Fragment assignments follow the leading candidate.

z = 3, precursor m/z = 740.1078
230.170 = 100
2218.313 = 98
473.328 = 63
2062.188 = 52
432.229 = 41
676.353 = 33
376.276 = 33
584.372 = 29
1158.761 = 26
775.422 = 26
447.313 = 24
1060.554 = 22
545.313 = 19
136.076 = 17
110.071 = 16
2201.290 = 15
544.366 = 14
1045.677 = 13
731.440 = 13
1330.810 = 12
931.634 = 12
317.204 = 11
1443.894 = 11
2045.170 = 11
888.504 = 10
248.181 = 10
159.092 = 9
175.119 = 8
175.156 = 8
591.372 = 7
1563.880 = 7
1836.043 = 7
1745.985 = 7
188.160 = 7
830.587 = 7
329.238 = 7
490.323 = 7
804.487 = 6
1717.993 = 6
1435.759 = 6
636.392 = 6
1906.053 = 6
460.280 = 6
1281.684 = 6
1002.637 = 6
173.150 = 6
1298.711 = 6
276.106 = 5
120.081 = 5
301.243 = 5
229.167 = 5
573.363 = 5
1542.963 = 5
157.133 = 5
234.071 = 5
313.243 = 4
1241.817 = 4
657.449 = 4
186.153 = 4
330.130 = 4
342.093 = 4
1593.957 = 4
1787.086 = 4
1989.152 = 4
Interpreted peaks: 230.170 = whole tag; 317.204 = b(1); 376.276 = y(1); 432.229 = b(2); 473.328 = y(2); 545.313 = b(3); 676.353 = b(4); 775.422 = b(5); 830.587 = y(3); 888.504 = b(6); 931.634 = y(4); 1045.677 = y(5); 1060.554 = b(8); 1158.761 = y(6); 1330.810 = y(8); 1443.894 = y(9); 1542.963 = y(10); 1717.993 = a(12); 1745.985 = b(12); 1787.086 = y(12); 2218.313 = p
Matches:
1) [TMT6plex]-SDIMVLGDINTK[TMT6plex]PK[TMT6plex]	near certain
Molecular formula: C90[13C]12H175N20[15N]3O28S; Share of listed intensity explained: 59%; Backbone bonds with an ion: 12 of 13; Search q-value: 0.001; From protein: Solute carrier family 12 member 2 (SLC12A2, P55011); Protein positions: 1084-1097; Precursor neutral mass: 2217.302 Da; Cleavage: one end was not made by the enzyme; Residues the ladder does not order: G7-D8

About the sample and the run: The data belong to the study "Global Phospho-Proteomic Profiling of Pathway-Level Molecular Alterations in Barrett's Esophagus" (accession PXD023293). Derived from Homo sapiens. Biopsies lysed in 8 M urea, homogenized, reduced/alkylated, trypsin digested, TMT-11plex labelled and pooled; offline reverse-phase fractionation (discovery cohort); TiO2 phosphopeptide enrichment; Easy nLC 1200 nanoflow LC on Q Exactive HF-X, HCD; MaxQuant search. Recorded for this sample: material: esophageal biopsy; multiplexed: Barrett's esophagus, paired adjacent normal and non-Barrett's control biopsies. Proteins were digested with trypsin. Mass spectrometer used: Q Exactive HF-X. Fragment peaks have been charge-reduced to 1+ wherever their charge could be determined.